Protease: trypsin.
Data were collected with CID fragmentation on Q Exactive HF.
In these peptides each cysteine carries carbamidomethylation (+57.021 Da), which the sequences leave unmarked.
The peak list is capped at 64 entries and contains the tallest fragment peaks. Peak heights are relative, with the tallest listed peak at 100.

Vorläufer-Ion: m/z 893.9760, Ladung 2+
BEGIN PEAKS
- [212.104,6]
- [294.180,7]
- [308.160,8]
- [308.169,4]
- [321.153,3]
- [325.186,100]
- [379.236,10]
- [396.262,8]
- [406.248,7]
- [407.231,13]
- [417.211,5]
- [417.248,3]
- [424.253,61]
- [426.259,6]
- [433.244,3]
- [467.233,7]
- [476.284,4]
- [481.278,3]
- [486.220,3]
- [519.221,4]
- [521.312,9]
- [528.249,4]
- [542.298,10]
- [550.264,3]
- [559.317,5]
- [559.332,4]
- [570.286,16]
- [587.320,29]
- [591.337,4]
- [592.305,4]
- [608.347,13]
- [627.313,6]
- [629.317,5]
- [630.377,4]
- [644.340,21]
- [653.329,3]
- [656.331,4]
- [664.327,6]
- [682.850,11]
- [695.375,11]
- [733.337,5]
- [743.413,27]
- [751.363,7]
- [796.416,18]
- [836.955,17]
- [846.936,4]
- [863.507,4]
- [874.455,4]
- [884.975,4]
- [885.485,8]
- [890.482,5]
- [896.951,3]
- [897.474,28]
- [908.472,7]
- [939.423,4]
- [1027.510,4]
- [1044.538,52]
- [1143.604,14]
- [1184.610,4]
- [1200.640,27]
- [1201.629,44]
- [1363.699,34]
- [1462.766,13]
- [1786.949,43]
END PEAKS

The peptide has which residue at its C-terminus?
K, that is, lysine.

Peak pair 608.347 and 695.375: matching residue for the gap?
The difference is 87.028, which corresponds to serine (S), residue mass 87.032.

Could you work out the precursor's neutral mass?
Neutral mass: 1785.937 Da; formula: (m/z − 1.00728) × 2.

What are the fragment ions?
- 212.104: b2
- 294.180: y2
- 308.160: b3-NH3
- 325.186: b3
- 396.262: a4
- 406.248: b4-H2O
- 407.231: b4-NH3
- 424.253: b4
- 433.244: IVYG internal
- 467.233: YGVF internal
- 521.312: y4
- 570.286: b5-NH3
- 587.320: b5
- 592.305: y11-NH3^2+
- 608.347: y5
- 627.313: b6-NH3
- 644.340: b6
- 695.375: y6
- 743.413: b7
- 796.416: y7
- 836.955: y15^2+
- 884.975: p-H2O^2+
- 890.482: b8
- 897.474: y8
- 1027.510: y9-NH3
- 1044.538: y9
- 1143.604: y10
- 1200.640: y11
- 1363.699: y12
- 1462.766: y13
- 1786.949: p

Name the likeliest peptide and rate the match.
1) NPIVYGVFTTSSNIFK (0.99)